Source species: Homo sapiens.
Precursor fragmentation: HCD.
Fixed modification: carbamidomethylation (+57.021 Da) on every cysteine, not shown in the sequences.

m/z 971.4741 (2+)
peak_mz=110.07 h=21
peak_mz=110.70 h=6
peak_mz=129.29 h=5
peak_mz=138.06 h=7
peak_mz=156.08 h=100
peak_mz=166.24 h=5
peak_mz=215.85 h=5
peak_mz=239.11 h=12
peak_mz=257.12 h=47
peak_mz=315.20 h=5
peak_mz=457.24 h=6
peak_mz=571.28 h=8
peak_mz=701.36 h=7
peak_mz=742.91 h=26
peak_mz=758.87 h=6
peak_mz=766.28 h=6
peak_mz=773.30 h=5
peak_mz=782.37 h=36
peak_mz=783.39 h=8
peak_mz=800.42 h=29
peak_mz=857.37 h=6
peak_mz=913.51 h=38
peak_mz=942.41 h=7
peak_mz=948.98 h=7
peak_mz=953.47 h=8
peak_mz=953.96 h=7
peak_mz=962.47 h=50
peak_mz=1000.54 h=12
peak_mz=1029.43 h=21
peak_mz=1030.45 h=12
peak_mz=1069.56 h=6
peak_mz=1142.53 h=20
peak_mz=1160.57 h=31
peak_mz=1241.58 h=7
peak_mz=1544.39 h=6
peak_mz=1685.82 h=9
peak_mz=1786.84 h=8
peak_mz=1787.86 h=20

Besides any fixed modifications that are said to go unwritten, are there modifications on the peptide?
No.

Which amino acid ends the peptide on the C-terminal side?
H (histidine).

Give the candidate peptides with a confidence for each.
TSQREVVLSCPNGGSLTH
Certainty: 0.99
Also possible: none in contention

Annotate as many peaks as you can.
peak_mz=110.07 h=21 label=H immonium
peak_mz=110.70 h=6 label=none
peak_mz=129.29 h=5 label=none
peak_mz=138.06 h=7 label=none
peak_mz=156.08 h=100 label=y1
peak_mz=166.24 h=5 label=none
peak_mz=215.85 h=5 label=none
peak_mz=239.11 h=12 label=y2-H2O
peak_mz=257.12 h=47 label=y2
peak_mz=315.20 h=5 label=none
peak_mz=457.24 h=6 label=y4
peak_mz=571.28 h=8 label=y6
peak_mz=701.36 h=7 label=b6
peak_mz=742.91 h=26 label=none
peak_mz=758.87 h=6 label=none
peak_mz=766.28 h=6 label=none
peak_mz=773.30 h=5 label=none
peak_mz=782.37 h=36 label=y8
peak_mz=783.39 h=8 label=b7-NH3
peak_mz=800.42 h=29 label=b7
peak_mz=857.37 h=6 label=none
peak_mz=913.51 h=38 label=b8
peak_mz=942.41 h=7 label=y9
peak_mz=948.98 h=7 label=none
peak_mz=953.47 h=8 label=none
peak_mz=953.96 h=7 label=none
peak_mz=962.47 h=50 label=p-H2O(2+)
peak_mz=1000.54 h=12 label=b9
peak_mz=1029.43 h=21 label=y10
peak_mz=1030.45 h=12 label=none
peak_mz=1069.56 h=6 label=none
peak_mz=1142.53 h=20 label=y11
peak_mz=1160.57 h=31 label=b10
peak_mz=1241.58 h=7 label=y12
peak_mz=1544.39 h=6 label=none
peak_mz=1685.82 h=9 label=b16
peak_mz=1786.84 h=8 label=none
peak_mz=1787.86 h=20 label=none

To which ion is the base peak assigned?
Peak m/z 156.08 -> y1: the last residue (H), charge 1+.

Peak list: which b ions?
b6, b7, b8, b9, b10 and b16.

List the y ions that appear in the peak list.
y1, y2, y4, y6, y8, y9, y10, y11 and y12.

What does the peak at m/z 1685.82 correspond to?
The ion b16 gives the peak at m/z 1685.82; it corresponds to the first 16 residues (TSQREVVLSCPNGGSL), charge 1+.